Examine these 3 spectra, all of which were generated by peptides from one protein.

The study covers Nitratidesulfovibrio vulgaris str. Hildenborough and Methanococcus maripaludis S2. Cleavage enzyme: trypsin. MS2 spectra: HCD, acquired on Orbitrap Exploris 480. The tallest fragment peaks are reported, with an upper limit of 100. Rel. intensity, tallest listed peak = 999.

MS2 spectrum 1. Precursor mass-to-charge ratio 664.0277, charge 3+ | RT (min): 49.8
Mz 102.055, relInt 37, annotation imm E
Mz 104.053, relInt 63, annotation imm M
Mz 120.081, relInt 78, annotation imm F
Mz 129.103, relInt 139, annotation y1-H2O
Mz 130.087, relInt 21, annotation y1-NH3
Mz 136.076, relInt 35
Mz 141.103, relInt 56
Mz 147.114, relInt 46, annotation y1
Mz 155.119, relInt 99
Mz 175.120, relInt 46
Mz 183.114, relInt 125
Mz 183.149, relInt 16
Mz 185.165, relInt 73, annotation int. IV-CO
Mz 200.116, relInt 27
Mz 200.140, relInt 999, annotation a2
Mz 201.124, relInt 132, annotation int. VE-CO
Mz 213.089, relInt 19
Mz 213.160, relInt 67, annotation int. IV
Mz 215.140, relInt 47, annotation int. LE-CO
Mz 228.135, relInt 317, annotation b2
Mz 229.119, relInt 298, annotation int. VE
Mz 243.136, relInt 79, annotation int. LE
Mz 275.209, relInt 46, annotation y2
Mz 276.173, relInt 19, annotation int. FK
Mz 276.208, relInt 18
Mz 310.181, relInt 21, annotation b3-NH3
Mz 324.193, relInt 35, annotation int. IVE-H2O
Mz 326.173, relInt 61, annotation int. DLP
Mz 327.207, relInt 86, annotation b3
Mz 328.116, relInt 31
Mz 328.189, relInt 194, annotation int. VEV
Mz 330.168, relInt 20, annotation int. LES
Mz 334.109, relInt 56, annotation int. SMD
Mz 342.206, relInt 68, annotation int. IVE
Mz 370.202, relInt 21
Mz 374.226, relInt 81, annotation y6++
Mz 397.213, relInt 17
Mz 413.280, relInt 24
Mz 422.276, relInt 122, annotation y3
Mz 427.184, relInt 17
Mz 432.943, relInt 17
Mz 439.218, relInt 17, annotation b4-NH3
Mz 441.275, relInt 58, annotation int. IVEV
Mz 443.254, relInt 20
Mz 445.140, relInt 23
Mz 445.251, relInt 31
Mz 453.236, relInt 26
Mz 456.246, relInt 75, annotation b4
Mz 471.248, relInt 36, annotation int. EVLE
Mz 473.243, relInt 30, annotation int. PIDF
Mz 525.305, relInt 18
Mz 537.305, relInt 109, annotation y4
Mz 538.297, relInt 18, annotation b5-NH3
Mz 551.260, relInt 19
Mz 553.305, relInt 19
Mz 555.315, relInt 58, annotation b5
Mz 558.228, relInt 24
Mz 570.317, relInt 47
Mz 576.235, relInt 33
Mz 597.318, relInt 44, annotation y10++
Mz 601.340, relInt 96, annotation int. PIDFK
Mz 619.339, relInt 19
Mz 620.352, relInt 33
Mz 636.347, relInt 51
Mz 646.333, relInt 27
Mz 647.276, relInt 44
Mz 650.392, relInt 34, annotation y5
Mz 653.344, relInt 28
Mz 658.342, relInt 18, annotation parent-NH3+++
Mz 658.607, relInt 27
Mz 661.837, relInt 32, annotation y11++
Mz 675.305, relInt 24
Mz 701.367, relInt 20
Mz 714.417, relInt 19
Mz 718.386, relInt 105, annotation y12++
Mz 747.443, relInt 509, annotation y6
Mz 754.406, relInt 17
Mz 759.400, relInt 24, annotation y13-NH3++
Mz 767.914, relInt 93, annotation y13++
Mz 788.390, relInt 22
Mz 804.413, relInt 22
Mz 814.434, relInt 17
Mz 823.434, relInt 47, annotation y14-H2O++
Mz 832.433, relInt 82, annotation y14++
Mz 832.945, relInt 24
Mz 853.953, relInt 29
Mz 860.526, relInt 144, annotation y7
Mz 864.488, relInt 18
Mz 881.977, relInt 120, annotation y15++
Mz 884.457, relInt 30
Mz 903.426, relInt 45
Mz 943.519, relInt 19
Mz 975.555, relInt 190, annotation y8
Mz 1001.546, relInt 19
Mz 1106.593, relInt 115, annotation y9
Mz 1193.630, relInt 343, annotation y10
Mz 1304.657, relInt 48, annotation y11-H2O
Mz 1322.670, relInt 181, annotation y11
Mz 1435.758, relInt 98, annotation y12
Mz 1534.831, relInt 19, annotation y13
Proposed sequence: NIVEVLESMDLPIDFKK (confidence 99%)

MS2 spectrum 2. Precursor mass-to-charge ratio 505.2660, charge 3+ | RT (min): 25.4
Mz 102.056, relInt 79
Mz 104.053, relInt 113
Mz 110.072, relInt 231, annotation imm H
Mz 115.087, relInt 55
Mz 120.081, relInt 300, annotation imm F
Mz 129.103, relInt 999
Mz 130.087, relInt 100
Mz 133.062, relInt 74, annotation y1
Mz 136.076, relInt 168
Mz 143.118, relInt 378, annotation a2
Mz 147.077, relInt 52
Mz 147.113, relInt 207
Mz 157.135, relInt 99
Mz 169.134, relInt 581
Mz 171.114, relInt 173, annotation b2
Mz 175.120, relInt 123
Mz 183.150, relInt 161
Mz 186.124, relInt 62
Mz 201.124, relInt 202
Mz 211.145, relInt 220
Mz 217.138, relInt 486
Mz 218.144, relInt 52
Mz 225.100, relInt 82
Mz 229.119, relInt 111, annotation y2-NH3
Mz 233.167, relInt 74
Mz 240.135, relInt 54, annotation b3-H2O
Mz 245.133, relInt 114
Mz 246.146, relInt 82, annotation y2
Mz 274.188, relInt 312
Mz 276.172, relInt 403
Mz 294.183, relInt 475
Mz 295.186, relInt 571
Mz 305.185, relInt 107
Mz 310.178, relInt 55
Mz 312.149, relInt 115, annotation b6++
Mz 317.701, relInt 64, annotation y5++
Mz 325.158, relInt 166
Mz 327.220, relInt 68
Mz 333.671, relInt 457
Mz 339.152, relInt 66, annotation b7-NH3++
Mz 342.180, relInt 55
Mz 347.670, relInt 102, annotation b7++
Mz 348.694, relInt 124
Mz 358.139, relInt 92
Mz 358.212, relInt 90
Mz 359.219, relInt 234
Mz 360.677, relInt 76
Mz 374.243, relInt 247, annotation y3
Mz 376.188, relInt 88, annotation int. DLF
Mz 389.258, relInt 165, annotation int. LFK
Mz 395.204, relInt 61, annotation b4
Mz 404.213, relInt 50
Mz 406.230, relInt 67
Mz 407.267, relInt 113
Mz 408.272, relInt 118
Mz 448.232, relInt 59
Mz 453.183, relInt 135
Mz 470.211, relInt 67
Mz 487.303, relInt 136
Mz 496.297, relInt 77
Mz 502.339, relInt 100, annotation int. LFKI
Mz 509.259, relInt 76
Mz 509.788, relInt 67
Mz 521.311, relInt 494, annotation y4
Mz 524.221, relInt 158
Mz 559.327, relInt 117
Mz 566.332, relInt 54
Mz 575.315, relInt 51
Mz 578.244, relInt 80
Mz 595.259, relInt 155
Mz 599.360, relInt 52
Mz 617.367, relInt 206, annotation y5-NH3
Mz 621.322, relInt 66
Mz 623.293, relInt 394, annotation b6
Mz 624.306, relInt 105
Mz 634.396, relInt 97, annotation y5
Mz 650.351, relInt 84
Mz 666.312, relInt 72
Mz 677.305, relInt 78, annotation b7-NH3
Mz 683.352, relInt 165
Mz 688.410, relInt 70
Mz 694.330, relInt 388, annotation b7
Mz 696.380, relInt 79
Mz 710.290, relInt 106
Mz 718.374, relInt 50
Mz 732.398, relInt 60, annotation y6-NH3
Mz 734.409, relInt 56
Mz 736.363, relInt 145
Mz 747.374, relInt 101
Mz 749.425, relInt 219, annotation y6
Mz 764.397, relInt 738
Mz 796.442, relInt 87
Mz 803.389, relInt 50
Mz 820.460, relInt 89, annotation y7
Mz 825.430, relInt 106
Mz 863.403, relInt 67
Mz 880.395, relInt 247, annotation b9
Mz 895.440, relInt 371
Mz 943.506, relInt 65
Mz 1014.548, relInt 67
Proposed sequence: AVSHNNAADLFKIN (confidence 99%)

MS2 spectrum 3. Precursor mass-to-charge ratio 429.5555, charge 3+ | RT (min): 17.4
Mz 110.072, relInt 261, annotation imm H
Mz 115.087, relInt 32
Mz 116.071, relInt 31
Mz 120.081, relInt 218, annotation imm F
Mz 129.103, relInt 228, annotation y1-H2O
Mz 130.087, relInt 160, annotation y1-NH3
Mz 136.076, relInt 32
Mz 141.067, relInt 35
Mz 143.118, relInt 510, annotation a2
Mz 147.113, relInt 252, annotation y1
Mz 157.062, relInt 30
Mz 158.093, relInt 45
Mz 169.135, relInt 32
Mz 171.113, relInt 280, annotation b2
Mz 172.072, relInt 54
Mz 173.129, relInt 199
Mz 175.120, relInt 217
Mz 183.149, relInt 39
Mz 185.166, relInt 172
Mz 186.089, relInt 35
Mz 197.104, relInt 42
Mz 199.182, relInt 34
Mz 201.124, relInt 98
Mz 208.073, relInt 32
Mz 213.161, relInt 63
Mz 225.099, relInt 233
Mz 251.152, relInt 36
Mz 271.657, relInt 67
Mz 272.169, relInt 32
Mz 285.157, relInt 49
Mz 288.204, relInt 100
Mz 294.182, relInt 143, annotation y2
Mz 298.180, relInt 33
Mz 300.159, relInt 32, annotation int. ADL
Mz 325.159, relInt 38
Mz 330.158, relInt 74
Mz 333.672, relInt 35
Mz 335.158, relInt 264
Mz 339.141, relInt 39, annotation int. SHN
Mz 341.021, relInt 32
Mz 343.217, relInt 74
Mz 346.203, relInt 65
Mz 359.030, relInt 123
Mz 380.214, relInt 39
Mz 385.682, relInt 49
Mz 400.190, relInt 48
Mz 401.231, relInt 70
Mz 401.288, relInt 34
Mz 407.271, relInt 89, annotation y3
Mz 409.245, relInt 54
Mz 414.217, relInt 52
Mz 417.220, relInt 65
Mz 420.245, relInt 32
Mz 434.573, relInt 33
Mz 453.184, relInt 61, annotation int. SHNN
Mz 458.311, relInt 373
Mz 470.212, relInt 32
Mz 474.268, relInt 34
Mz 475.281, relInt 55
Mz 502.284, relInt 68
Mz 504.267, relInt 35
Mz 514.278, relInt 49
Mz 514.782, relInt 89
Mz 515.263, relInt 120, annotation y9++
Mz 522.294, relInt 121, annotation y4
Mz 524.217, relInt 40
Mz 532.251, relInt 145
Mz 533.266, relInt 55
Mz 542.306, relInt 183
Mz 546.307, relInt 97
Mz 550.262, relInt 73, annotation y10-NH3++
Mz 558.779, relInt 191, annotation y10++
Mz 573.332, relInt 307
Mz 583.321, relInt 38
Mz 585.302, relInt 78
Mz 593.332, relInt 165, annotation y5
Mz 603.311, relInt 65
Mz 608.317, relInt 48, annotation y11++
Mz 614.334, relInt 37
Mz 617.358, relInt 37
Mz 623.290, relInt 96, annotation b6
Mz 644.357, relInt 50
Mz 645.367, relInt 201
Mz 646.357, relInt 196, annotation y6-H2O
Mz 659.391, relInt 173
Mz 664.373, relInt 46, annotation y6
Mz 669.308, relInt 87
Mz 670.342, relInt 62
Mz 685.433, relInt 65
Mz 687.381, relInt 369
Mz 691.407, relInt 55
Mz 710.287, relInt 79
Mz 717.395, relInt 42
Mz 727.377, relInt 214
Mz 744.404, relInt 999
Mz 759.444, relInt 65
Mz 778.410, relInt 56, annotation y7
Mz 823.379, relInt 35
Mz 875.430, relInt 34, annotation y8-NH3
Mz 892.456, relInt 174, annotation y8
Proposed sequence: AVSHNNAADLFK (confidence 99%)
Probably co-isolated: LGNDGILR/2 at m/z 429.25, with y1 = 175.120, b3 = 285.157, y2 = 288.204, y3 = 401.288, y4 = 458.311, y6 = 687.381, y7 = 744.404

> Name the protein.
Uncharacterized protein (MMP0432, Q6M040, Methanococcus maripaludis).

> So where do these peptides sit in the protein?
NIVEVLESMDLPIDFKK (141-157), AVSHNNAADLFK (240-251), AVSHNNAADLFKIN (240-253).

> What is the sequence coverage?
A total of 31 of 253 residues (12%).